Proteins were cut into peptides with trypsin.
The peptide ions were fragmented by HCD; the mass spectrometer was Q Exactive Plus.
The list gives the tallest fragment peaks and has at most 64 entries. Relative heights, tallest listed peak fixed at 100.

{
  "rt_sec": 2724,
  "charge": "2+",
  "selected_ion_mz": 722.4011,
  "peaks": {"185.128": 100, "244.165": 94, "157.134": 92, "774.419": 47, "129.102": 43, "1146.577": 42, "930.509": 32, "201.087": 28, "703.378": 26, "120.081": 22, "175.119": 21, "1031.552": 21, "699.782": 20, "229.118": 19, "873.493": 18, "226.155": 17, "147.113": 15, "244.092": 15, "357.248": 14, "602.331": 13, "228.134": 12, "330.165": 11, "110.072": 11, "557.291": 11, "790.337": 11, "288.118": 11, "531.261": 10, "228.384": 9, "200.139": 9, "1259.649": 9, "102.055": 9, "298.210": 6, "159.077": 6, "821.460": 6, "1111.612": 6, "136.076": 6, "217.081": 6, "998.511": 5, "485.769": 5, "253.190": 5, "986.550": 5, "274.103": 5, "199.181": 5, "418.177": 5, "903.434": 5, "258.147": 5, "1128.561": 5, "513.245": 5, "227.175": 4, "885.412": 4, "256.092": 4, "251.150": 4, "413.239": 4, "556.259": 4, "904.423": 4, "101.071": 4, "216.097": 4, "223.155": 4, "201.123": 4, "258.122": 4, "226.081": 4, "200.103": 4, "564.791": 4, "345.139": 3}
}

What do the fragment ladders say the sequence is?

Precursor at m/z 722.4011 and 2+, hence neutral mass 1442.788 Da.

y ions: C-terminus first, starting mass water plus a proton (19.018):
y1 147.113: +128.095 = K
y2 244.165: +97.052 = P
y3 357.248: +113.083 = L/I
y ion 602.331: +245.083 = a gap that fits M + N (order open)
y ion 703.378: +101.047 = T
y ion 774.419: +71.041 = A
y ion 873.493: +99.074 = V
y ion 930.509: +57.016 = G
y ion 1031.552: +101.043 = T
y ion 1146.577: +115.025 = D
y ion 1259.649: +113.072 = L/I
Remaining mass between the last y ion and MH+: 184.15 = a gap (residues unknown)

b series, read from the N-terminus, beginning at a proton (1.007):
b2 185.128: +184.121 = a gap that fits A + L/I (order open)
b3 298.210: +113.082 = L/I
b4 413.239: +115.029 = D

What the steps support is <184.121>LDTGVAT<245.083>LPK; they leave the rest open. Each L may be isoleucine.

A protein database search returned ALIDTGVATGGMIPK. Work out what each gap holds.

The gap of 184.121 is AL, calculated 184.121.
The gap of 245.083 is GGM, calculated 245.083.
Peptide mass: 1442.780 Da (calculated).

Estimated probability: 0.99
Peak annotations: y1-H2O at 129.102 | y1 at 147.113 | a2 at 157.134 | int(TG) at 159.077 | b2 at 185.128 | int(LI-CO) at 199.181 | int(ID-CO) at 201.123 | int(TGG) at 216.097 | int(DT) at 217.081 | y2-H2O at 226.155 | int(LI) at 227.175 | int(GVA) at 228.134 | int(ID) at 229.118 | y2 at 244.165 | int(DTG-H2O) at 256.092 | int(DTG) at 274.103 | b3 at 298.210 | int(IDT) at 330.165 | y3 at 357.248 | b4 at 413.239 | y12-H2O++ at 564.791 | y6 at 602.331 | y7 at 703.378 | y8 at 774.419 | y9 at 873.493 | y10 at 930.509 | y11 at 1031.552 | y12-H2O at 1128.561 | y12 at 1146.577 | y13 at 1259.649